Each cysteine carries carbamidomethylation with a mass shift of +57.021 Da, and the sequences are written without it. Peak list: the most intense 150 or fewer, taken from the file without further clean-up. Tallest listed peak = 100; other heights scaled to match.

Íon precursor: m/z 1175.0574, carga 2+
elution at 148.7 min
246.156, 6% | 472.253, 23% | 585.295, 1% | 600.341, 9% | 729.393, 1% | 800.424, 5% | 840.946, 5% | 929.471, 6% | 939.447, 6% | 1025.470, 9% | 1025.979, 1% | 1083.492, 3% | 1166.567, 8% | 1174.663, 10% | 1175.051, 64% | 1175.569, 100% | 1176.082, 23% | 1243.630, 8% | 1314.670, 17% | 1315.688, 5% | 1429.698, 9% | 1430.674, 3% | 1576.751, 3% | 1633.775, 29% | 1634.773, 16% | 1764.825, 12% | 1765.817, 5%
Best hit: IADGDLMGFDASQVEAEKPEAR 99%
Mass error: +2.0 ppm
Matched intensity: 59%
Bonds covered: 13 of 21
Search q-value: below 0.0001
Source protein: ATP-dependent RNA helicase RhlE (rhlE, Q88D48)
Organism: Pseudomonas putida
Order taken from the database: I1-D3, G4-L6, S12-V14, P19-E20, A21-R22
Matched peaks: 246.156 y2 +AR, 472.253 y4 +PE, 600.341 y5 +K, 729.393 y6 +E, 800.424 y7 +A, 929.471 y8 +E, 1243.630 y11 +SQV, 1314.670 y12 +A, 1429.698 y13 +D, 1576.751 y14 +F, 1633.775 y15 +G, 1764.825 y16 +M, 1025.470 y19(2+) +GDL, 585.295 b6, 939.447 b18(2+), 1175.051 precursor(2+), 1025.979 y19(2+) isotope, 1634.773 y15 isotope, 1765.817 y16 isotope

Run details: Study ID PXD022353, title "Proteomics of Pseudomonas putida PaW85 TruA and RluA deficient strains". Species of origin: Pseudomonas putida KT2440. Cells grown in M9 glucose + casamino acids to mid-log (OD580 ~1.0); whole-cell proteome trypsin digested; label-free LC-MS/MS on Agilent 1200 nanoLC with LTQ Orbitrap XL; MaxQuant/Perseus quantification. Recorded for this sample: strain: PaW85 (KT2440 isogenic); material: whole cells; genotype: rluA deletion; medium: M9 glucose + casamino acids; time: mid-log phase. Peptides were produced with trypsin as the protease. Run on LTQ Orbitrap XL.